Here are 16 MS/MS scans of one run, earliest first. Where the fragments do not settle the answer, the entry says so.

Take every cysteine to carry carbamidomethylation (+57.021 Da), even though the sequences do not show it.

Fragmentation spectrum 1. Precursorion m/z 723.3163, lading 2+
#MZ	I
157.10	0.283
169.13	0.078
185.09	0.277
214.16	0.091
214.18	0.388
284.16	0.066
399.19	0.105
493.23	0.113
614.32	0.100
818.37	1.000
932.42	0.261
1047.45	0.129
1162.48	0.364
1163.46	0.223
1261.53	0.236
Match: SPVDN[Deamidated]NPNNSGSSR
Match probability: 0.85
Other possibilities: -
Fragment ions: 493.23 y5; 818.37 y8; 932.42 y9; 1047.45 y10; 1162.48 y11; 1261.53 y12; 185.09 b2; 284.16 b3; 399.19 b4; 157.10 a2

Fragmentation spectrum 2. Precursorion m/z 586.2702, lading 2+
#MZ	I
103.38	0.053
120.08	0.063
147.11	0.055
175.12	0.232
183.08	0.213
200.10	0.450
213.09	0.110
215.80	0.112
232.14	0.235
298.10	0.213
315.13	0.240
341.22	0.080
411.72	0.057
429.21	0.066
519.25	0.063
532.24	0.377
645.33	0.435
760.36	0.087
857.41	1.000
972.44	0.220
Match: AQDPDIGQN[Deamidated]GR
Match probability: 0.95
Other possibilities: -
Fragment ions: 175.12 y1; 232.14 y2; 532.24 y5; 645.33 y6; 760.36 y7; 857.41 y8; 429.21 y8++; 972.44 y9; 200.10 b2; 315.13 b3; 183.08 b2-NH3; 298.10 b3-NH3; 213.09 DP internal

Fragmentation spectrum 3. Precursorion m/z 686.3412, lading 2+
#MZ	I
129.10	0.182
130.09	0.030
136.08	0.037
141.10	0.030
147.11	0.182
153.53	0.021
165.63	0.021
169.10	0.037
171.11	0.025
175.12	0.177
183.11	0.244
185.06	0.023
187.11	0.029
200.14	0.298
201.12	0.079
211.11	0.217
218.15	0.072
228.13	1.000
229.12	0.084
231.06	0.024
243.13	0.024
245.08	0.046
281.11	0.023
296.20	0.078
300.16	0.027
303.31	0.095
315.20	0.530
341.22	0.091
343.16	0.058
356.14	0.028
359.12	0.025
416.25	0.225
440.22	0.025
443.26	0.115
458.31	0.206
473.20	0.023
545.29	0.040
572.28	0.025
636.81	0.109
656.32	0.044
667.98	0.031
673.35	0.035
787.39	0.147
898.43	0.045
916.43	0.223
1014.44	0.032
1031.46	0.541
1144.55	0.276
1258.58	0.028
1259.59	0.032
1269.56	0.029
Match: unknown

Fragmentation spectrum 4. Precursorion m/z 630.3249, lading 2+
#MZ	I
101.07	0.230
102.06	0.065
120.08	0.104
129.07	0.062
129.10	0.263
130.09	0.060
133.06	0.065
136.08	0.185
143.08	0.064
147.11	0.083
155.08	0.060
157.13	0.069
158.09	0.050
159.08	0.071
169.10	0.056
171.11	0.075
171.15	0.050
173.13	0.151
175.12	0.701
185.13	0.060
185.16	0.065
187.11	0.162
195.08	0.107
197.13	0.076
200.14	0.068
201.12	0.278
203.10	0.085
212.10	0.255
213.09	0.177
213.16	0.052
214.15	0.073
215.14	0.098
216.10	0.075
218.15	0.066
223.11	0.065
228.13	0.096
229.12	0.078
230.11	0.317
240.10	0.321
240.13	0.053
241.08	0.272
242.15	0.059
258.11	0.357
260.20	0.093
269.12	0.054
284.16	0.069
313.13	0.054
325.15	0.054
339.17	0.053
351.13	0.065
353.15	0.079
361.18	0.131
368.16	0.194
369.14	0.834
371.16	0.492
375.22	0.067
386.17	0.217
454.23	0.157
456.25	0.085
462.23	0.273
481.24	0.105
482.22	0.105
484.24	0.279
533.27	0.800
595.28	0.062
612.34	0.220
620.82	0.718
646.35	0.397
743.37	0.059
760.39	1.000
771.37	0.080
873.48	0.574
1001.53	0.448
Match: QEQINIATGER as its M+1 isotope
Match probability: 0.99
Other possibilities: -
Fragment ions: 175.12 y1; 361.18 y3; 462.23 y4; 533.27 y5; 646.35 y6; 760.39 y7; 873.48 y8; 1001.53 y9; 258.11 b2; 386.17 b3; 158.09 y1-NH3; 743.37 y7-NH3; 240.10 b2-H2O; 241.08 b2-NH3; 368.16 b3-H2O; 369.14 b3-NH3; 481.24 b4-H2O; 482.22 b4-NH3; 595.28 b5-H2O; 101.07 a1; 230.11 a2; 620.82 precursor-H2O++; 157.13 IA-CO internal; 159.08 TG internal; 185.13 IA internal; 200.14 IN-CO internal; 214.15 QI-CO internal; 228.13 IN internal; 242.15 QI internal; 102.06 E immonium

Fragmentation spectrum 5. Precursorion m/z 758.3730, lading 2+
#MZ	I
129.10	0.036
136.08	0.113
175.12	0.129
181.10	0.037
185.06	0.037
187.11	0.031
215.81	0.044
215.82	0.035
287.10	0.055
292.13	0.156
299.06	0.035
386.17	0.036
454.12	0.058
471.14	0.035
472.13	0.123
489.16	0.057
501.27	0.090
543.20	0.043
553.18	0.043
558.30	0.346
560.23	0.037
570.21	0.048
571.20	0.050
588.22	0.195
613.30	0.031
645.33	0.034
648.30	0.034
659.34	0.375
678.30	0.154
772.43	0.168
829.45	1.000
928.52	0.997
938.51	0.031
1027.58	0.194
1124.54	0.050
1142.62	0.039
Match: DSN[Deamidated]GNVVGLTGPTQR
Match probability: 0.75
Other possibilities: DSNGN[Deamidated]VVGLTGPTQR, probability 0.25
The fragments leave the site open.
Fragment ions for the leading candidate: 175.12 y1; 501.27 y4; 558.30 y5; 659.34 y6; 772.43 y7; 829.45 y8; 928.52 y9; 1027.58 y10; 489.16 b5; 588.22 b6; 185.06 b2-H2O; 471.14 b5-H2O; 472.13 b5-NH3; 570.21 b6-H2O; 571.20 b6-NH3; 560.23 a6; 287.10 N[Deamidated]GN internal; 386.17 N[Deamidated]GNV internal

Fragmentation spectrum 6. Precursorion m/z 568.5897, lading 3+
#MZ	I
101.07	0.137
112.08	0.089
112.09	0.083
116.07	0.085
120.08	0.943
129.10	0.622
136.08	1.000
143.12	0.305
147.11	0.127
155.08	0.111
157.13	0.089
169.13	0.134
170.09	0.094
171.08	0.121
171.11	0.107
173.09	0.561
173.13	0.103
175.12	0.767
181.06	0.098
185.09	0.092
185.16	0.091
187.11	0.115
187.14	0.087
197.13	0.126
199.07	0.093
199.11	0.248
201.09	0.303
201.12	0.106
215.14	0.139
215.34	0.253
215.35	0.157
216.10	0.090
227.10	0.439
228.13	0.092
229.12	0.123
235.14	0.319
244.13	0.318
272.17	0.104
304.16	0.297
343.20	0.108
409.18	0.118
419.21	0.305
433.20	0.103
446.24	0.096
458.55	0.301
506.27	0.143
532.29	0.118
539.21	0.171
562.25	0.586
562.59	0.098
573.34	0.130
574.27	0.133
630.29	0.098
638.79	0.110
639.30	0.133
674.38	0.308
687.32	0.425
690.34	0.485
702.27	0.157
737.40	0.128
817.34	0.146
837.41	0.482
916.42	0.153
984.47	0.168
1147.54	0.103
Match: none found

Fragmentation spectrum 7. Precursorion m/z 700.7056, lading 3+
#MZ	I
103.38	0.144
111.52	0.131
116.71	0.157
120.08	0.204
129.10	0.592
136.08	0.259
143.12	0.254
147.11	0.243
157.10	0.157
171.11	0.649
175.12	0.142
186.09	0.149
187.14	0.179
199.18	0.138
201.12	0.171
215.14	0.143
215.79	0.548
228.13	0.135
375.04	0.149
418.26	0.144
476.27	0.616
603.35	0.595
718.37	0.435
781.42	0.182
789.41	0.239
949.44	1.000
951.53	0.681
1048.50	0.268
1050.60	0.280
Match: VAAGAKPLENVVCADGGASIAK as its M+2 isotope
Match probability: 0.90
Other possibilities: -
Fragment ions: 147.11 y1; 418.26 y4; 603.35 y7; 718.37 y8; 789.41 y9; 949.44 y10; 1048.50 y11; 171.11 b2; 951.53 b10; 476.27 b10++; 1050.60 b11; 129.10 y1-H2O; 201.12 y2-NH3; 143.12 a2; 186.09 GGA internal

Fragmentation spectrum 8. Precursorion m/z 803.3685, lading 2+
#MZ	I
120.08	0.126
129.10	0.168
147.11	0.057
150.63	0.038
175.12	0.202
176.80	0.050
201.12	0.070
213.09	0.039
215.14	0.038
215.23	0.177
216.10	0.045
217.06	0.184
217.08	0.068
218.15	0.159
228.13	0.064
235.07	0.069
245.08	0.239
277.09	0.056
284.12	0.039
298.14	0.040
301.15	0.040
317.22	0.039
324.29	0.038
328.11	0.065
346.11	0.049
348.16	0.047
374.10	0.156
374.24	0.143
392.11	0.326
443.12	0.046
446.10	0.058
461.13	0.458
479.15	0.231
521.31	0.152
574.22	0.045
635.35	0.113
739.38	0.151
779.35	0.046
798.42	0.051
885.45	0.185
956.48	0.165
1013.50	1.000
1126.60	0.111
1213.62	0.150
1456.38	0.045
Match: DEM[Oxidation]SIGASYNFGVAK as its M+1 isotope
Match probability: 0.99
Other possibilities: -
Fragment ions: 147.11 y1; 218.15 y2; 317.22 y3; 374.24 y4; 521.31 y5; 635.35 y6; 798.42 y7; 885.45 y8; 956.48 y9; 1013.50 y10; 1126.60 y11; 1213.62 y12; 245.08 b2; 392.11 b3; 479.15 b4; 129.10 y1-H2O; 201.12 y2-NH3; 328.11 b3-CH4SO; 374.10 b3-H2O; 461.13 b4-H2O; 574.22 b5-H2O; 217.08 a2; 216.10 GAS internal; 217.06 M[Oxidation]S-H2O internal; 228.13 GVA internal; 235.07 M[Oxidation]S internal; 277.09 EM[Oxidation] internal; 348.16 M[Oxidation]SI internal; 120.08 F immonium

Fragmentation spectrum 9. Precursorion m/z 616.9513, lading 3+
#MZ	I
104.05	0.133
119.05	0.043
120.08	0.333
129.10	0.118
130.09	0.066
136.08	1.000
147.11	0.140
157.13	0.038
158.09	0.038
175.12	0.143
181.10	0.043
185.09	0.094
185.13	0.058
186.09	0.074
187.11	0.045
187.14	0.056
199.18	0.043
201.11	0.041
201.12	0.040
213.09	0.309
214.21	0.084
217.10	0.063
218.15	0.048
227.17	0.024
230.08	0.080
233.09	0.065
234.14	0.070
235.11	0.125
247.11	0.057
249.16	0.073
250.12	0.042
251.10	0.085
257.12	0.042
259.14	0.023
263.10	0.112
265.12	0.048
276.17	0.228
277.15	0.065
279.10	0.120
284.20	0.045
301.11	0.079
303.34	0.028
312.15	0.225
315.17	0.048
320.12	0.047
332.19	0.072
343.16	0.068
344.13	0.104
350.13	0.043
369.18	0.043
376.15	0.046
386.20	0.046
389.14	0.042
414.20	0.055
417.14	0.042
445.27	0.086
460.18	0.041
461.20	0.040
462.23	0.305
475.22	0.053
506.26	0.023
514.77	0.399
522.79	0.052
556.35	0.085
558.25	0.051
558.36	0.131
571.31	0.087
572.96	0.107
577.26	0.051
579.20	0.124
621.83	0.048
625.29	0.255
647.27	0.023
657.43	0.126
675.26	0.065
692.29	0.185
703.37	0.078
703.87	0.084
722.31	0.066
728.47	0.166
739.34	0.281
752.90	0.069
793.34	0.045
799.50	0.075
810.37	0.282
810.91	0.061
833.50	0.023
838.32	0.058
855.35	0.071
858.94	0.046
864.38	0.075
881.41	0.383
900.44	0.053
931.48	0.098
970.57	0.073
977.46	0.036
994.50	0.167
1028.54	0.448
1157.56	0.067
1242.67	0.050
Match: YDAN[Deamidated]NIYLAANYGETR
Match probability: 0.60
Other possibilities: YDANN[Deamidated]IYLAANYGETR, probability 0.40
The fragments leave the site open.
Fragment ions for the leading candidate: 175.12 y1; 276.17 y2; 462.23 y4; 625.29 y5; 739.34 y6; 810.37 y7; 881.41 y8; 994.50 y9; 1157.56 y10; 279.10 b2; 350.13 b3; 579.20 b5; 692.29 b6; 855.35 b7; 158.09 y1-NH3; 259.14 y2-NH3; 722.31 y6-NH3; 793.34 y7-NH3; 864.38 y8-NH3; 977.46 y9-NH3; 675.26 b6-NH3; 838.32 b7-NH3; 251.10 a2; 257.12 AAN internal; 301.11 AN[Deamidated]N internal; 343.16 N[Deamidated]NI internal; 414.20 AN[Deamidated]NI internal; 136.08 Y immonium

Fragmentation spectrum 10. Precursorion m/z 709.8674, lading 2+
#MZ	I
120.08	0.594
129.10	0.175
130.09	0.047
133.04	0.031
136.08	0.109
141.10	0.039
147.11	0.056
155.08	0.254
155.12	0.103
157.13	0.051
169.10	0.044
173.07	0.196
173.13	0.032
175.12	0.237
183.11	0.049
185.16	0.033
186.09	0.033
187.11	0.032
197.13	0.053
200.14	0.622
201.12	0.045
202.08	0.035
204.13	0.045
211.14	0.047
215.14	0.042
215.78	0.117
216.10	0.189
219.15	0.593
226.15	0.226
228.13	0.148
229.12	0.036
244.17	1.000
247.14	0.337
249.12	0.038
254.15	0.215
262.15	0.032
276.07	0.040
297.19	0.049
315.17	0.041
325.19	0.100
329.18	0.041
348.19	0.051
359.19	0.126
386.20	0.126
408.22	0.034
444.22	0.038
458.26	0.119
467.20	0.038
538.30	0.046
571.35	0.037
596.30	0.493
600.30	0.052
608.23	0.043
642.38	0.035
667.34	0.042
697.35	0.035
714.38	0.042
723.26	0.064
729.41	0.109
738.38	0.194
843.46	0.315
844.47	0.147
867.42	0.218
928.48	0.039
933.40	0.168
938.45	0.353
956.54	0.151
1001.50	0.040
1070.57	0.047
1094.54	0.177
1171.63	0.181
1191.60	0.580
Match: unidentified

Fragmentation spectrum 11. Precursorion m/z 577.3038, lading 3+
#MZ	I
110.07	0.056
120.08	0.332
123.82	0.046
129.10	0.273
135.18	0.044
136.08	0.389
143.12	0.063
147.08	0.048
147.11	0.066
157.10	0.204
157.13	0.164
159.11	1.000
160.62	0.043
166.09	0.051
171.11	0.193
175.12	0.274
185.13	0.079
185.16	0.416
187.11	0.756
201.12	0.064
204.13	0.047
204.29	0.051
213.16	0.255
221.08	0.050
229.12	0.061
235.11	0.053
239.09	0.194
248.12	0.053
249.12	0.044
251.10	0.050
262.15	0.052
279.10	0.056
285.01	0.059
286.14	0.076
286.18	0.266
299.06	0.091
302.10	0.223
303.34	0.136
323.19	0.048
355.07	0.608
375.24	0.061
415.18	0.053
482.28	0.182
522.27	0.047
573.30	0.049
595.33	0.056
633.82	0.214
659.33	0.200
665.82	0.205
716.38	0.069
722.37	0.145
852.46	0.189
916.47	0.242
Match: SVVLADDLGTVHM[Oxidation]LSR as its M+1 isotope
Match probability: 0.99
Other possibilities: -
Fragment ions: 175.12 y1; 262.15 y2; 375.24 y3; 522.27 y4; 659.33 y5; 916.47 y8; 665.82 y12++; 722.37 y13++; 187.11 b2; 286.18 b3; 595.33 y5-CH4SO; 852.46 y8-CH4SO; 633.82 y12-CH4SO++; 159.11 a2; 286.14 DLG internal; 302.10 ADD internal; 415.18 LADD internal; 110.07 H immonium

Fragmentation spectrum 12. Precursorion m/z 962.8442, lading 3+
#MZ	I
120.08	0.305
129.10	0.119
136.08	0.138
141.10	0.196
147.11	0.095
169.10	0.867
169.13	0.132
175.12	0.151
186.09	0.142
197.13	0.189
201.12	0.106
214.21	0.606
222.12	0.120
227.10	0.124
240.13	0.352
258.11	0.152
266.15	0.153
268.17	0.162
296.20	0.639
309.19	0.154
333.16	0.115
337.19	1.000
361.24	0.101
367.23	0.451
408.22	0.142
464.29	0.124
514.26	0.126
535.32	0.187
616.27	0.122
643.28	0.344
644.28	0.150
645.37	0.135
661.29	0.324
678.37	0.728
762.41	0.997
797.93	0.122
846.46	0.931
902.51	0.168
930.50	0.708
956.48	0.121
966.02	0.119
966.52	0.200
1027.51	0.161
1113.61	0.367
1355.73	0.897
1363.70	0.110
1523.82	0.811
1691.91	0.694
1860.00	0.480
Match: FGQGEAAPVVAPAPAPAPEVQT[Formyl]KHFTLK
Match probability: 0.20
Other possibilities: FGQGEAAPVVAPAPAPAPEVQTK[Formyl]HFTLK, probability 0.15
The fragments leave the site open.
Fragment ions for the leading candidate: 147.11 y1; 361.24 y3; 645.37 y5; 902.51 y7; 1355.73 y11; 678.37 y11++; 1523.82 y13; 762.41 y13++; 797.93 y14++; 1691.91 y15; 846.46 y15++; 1860.00 y17; 930.50 y17++; 966.02 y18++; 1113.61 y21++; 333.16 b3; 661.29 b7; 956.48 b10; 1027.51 b11; 1363.70 b15; 129.10 y1-H2O; 643.28 b7-H2O; 141.10 AP-CO internal; 169.10 AP internal; 169.13 PV-CO internal; 186.09 GQ internal; 197.13 PV internal; 227.10 PE internal; 240.13 AAP internal; 258.11 QT[Formyl] internal; 266.15 PAP internal; 268.17 APV internal; 296.20 PVV internal; 337.19 APAP internal; 367.23 APVV internal; 464.29 PVVAP internal; 535.32 PVVAPA internal; 120.08 F immonium; 966.52 y18++ isotope

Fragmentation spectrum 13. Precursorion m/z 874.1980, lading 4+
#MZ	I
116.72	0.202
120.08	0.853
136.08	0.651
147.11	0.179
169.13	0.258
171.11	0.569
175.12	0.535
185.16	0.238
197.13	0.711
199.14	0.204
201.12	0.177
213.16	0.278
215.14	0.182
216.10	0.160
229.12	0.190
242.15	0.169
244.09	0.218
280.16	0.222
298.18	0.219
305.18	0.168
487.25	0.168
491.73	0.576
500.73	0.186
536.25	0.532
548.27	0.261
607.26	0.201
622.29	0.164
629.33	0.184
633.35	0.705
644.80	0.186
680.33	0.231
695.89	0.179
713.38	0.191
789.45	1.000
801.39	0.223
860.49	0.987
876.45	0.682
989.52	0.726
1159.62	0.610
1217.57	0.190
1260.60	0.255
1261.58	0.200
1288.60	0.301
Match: IGAN[Deamidated]GSVDTTTAQAPVTSYVLTNAGLEAGVSLQGTK as its M+1 isotope
Match probability: 0.85
Other possibilities: -
Fragment ions: 147.11 y1; 305.18 y3; 633.35 y6; 789.45 y8; 860.49 y9; 989.52 y10; 1159.62 y12; 171.11 b2; 242.15 b3; 1217.57 b13; 1288.60 b14; 1260.60 a14; 169.13 PV-CO internal; 185.16 VL-CO internal; 197.13 PV internal; 201.12 VT internal; 213.16 VL internal; 215.14 LT internal; 216.10 TN internal; 244.09 GAN[Deamidated] internal; 280.16 PVT-H2O internal; 298.18 PVT internal; 548.27 PVTSY internal; 136.08 Y immonium

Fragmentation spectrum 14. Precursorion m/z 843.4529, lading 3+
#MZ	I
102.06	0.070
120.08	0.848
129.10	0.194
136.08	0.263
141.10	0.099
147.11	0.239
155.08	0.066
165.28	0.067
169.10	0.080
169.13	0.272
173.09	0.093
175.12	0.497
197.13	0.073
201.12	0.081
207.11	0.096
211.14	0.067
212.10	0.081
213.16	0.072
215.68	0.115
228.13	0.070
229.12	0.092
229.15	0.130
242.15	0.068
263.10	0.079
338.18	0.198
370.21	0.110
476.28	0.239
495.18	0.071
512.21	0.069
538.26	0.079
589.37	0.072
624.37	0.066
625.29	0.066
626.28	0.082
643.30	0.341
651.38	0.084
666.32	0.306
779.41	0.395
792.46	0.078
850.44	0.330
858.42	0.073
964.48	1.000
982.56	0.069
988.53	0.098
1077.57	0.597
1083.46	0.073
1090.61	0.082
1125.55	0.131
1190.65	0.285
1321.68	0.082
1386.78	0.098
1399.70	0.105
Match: TAIDNQLALSGGPVLINALQEAYR as its M+1 isotope
Match probability: 0.98
Other possibilities: -
Fragment ions: 175.12 y1; 338.18 y2; 538.26 y4; 666.32 y5; 779.41 y6; 850.44 y7; 964.48 y8; 1077.57 y9; 1190.65 y10; 1386.78 y12; 173.09 b2; 643.30 b6; 155.08 b2-H2O; 625.29 b6-H2O; 626.28 b6-NH3; 169.13 PV-CO internal; 197.13 PV internal; 201.12 LS internal; 212.10 GGP internal; 213.16 VL internal; 228.13 IN internal; 229.12 ID internal; 242.15 QL internal; 102.06 E immonium; 136.08 Y immonium

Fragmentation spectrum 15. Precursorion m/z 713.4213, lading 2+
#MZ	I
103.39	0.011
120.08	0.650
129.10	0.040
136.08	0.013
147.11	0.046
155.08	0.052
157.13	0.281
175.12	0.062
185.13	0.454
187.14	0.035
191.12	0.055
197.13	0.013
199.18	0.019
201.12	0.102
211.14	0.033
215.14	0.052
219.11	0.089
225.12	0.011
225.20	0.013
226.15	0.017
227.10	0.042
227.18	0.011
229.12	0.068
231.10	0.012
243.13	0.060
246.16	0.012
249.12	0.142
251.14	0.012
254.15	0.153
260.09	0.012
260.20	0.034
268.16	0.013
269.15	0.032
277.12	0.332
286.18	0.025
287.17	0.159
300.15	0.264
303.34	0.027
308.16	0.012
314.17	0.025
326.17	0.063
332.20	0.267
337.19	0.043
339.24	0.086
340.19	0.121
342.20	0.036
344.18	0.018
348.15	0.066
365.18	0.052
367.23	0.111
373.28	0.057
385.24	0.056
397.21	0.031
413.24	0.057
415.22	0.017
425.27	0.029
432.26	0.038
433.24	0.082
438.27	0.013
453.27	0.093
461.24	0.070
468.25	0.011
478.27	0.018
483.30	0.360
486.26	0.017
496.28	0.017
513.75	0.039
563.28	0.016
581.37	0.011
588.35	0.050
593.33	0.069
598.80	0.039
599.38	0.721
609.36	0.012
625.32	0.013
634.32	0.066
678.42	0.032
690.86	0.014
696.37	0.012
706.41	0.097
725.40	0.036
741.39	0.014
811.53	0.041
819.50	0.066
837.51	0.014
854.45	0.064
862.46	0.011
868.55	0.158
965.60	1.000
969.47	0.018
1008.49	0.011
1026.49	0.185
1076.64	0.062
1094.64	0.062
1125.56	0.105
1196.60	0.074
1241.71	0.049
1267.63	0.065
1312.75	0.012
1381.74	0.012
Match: LAFEPGVIPQ[Deamidated]LLK
Match probability: 0.98
Other possibilities: -
Fragment ions: 147.11 y1; 260.20 y2; 373.28 y3; 599.38 y5; 811.53 y7; 868.55 y8; 965.60 y9; 483.30 y9++; 1094.64 y10; 1241.71 y11; 1312.75 y12; 185.13 b2; 332.20 b3; 461.24 b4; 129.10 y1-H2O; 1076.64 y10-H2O; 696.37 b7-H2O; 157.13 a2; 433.24 a4; 155.08 PG internal; 191.12 AF-CO internal; 199.18 LL-CO internal; 211.14 IP internal; 215.14 Q[Deamidated]L-CO internal; 219.11 AF internal; 227.10 EP internal; 227.18 LL internal; 243.13 Q[Deamidated]L internal; 249.12 FE-CO internal; 254.15 PGV internal; 277.12 FE internal; 340.19 IPQ[Deamidated] internal; 348.15 AFE internal; 367.23 PGVI internal; 453.27 IPQ[Deamidated]L internal; 593.33 PGVIPQ[Deamidated] internal; 120.08 F immonium

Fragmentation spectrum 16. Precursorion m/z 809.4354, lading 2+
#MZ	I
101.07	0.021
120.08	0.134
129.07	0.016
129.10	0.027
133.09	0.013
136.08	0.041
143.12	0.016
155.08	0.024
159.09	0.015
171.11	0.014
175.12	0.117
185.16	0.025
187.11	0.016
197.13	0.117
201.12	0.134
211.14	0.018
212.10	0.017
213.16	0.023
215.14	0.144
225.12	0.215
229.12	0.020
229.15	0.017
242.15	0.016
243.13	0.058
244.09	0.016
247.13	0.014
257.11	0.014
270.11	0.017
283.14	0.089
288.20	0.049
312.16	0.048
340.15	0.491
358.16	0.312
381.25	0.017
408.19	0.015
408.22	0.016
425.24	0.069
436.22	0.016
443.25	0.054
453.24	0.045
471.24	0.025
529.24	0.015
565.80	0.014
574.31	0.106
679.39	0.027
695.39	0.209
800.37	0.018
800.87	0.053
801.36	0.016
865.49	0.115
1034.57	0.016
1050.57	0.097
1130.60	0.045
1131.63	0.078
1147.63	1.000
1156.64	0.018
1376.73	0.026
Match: EIDIPGQGLP[Oxidation]FFLR
Match probability: 0.70
Other possibilities: -
Fragment ions: 175.12 y1; 288.20 y2; 695.39 y5; 865.49 y7; 1050.57 y9; 1147.63 y10; 574.31 y10++; 243.13 b2; 358.16 b3; 471.24 b4; 1130.60 y10-NH3; 565.80 y10-NH3++; 225.12 b2-H2O; 340.15 b3-H2O; 215.14 a2; 443.25 a4; 143.12 GL-CO internal; 155.08 PG internal; 171.11 GL internal; 201.12 ID-CO internal; 211.14 IP internal; 229.12 ID internal; 283.14 PGQ internal; 408.19 P[Oxidation]FF internal; 101.07 Q immonium; 120.08 F immonium

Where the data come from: Enzyme used for proteolysis: trypsin. The instrument used was Q Exactive HF.